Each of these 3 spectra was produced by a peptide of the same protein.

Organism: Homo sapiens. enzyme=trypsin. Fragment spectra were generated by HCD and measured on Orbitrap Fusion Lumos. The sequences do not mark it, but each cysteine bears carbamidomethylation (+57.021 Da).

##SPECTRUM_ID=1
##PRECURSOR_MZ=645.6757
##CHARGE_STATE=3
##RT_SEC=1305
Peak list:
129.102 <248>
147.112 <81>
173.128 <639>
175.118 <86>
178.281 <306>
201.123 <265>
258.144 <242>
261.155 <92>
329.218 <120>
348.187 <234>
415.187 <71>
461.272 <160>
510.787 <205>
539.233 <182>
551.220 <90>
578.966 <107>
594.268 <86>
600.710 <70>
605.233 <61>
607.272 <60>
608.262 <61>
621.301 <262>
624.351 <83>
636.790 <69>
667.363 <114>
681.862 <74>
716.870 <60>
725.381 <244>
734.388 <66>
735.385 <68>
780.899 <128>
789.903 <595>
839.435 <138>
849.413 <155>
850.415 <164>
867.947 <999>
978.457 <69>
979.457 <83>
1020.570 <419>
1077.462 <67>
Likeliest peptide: SLGVESDVQPQKHVQQR (prob. 0.99)
Peak labels: 175.118 = y1, 667.363 = y5, 1020.570 = y8, 510.787 = y8^2, 624.351 = y10^2, 681.862 = y11^2, 725.381 = y12^2, 789.903 = y13^2, 839.435 = y14^2, 867.947 = y15^2, 578.966 = y15^3, 201.123 = b2, 258.144 = b3, 716.870 = y12-NH3^2, 780.899 = y13-H2O^2, 173.128 = a2

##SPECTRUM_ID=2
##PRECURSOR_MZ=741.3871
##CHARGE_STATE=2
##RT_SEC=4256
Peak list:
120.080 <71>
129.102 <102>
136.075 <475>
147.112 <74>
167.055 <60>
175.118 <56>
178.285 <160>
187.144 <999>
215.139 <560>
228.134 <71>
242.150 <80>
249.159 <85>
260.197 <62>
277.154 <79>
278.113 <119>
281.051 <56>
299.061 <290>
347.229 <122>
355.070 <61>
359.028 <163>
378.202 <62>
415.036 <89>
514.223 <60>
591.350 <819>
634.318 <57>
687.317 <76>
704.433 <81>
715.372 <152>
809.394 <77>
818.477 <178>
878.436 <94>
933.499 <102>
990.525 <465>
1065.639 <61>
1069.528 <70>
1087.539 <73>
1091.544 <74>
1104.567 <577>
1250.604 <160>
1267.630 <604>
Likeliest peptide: TLYNGDNLPFSLK (prob. 0.99)
Peak labels: 147.112 = y1, 260.197 = y2, 347.229 = y3, 591.350 = y5, 704.433 = y6, 818.477 = y7, 933.499 = y8, 990.525 = y9, 1104.567 = y10, 1267.630 = y11, 634.318 = y11^2, 215.139 = b2, 378.202 = b3, 129.102 = y1-H2O, 1087.539 = y10-NH3, 1250.604 = y11-NH3, 187.144 = a2, 228.134 = internal-NL, 249.159 = internal-LY-CO, 277.154 = internal-LY, 278.113 = internal-YN, 120.080 = immonium F, 136.075 = immonium Y

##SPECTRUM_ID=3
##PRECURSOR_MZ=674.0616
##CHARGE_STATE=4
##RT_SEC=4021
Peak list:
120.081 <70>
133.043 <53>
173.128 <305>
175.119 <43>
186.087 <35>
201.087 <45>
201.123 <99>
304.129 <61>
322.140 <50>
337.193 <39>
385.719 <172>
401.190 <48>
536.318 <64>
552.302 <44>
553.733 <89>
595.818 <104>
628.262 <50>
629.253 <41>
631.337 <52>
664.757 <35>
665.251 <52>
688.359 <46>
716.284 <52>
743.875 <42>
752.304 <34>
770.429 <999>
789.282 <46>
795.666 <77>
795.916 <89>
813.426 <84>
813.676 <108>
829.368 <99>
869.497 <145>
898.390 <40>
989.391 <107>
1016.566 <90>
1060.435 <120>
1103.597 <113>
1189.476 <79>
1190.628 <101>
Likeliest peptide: SLSMHCLCAEENASSFVPHTLFR (prob. 0.99)
Peak labels: 175.119 = y1, 536.318 = y4, 337.193 = y5^2, 770.429 = y6, 385.719 = y6^2, 869.497 = y7, 1016.566 = y8, 1103.597 = y9, 552.302 = y9^2, 1190.628 = y10, 595.818 = y10^2, 631.337 = y11^2, 688.359 = y12^2, 201.123 = b2, 716.284 = b6, 829.368 = b7, 989.391 = b8, 1060.435 = b9, 1189.476 = b10, 752.304 = b13^2, 743.875 = y13-H2O^2, 173.128 = a2, 186.087 = internal-NA, 201.087 = internal-AE, 304.129 = internal-SSF-H2O, 322.140 = internal-SSF, 120.081 = immonium F, 133.043 = immonium C(cam)

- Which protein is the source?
  Stonin-1 (STON1, Q9Y6Q2).

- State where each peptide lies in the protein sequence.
  SLSMHCLCAEENASSFVPHTLFR (247-269), TLYNGDNLPFSLK (519-531), SLGVESDVQPQKHVQQR (689-705).

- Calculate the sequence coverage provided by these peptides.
  They account for 53 of the protein's 735 residues (7%).